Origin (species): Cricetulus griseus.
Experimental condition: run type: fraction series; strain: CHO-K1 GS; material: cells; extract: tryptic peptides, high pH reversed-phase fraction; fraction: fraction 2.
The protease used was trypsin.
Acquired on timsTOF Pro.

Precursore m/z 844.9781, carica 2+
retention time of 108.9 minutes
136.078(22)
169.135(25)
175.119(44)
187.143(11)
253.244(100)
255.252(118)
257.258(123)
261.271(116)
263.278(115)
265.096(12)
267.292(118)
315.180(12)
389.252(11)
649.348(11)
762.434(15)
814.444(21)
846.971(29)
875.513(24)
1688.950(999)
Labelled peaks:
y1+ +R 175.12
y3+ +TL 389.25
y7+ 814.44
b3+ +[TMTpro]-EQS 649.35
b4+ +L 762.43
b5+ +L 875.51
parent+ 1688.95
Assignment: [TMTpro]-EQSLLPVNDTLR
How sure: very likely, 90%
Precursor error: -0.8 ppm
Intensity explained: 58%
Bonds covered: 5 of 11
Stretches of unproven order: E1-S3, P6-D9, T10-L11